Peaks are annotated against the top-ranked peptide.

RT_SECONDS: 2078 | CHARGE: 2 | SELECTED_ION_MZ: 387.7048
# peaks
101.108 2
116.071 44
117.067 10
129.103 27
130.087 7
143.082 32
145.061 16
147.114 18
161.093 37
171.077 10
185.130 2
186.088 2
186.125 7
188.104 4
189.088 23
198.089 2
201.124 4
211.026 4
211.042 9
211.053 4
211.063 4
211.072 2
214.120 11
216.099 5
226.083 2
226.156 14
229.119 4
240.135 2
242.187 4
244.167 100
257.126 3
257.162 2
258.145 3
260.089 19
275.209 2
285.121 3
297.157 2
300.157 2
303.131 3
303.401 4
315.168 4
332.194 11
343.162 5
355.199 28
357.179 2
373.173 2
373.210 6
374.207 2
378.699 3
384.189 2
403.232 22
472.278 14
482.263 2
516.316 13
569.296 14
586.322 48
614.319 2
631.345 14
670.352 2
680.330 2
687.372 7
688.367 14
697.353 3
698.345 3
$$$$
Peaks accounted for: 244.167: y2, 586.322: y5, 161.093: a2, 355.199: y3-H2O, 129.103: y1-H2O, 189.088: b2, 147.114: y1, 472.278: y4, 226.156: y2-H2O, 569.296: y5-NH3, 214.120: internal NV, 171.077: b2-H2O, 687.372: y6, 130.087: y1-NH3, 186.125: internal NV-CO, 373.210: y3, 216.099: internal TN, 343.162: internal NVE, 188.104: internal TN-CO, 315.168: internal TNV, 229.119: internal VE, 201.124: internal VE-CO, 303.131: b3, 285.121: b3-H2O, 378.699: precursor-H2O++, 384.189: b4-H2O, 101.108: immonium K, 297.157: internal TNV-H2O, 198.089: internal TN-H2O
Candidate: STNVEPK
Match confidence: firm
Precursor error: +4.0 ppm; Intensity explained: 61%; Bonds covered: 6 of 6; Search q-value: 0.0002; Peptide ends: one end was not made by the enzyme

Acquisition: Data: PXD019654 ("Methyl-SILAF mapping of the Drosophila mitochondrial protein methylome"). The origin of the sample is Drosophila melanogaster. enzyme=trypsin. Fragmented by HCD.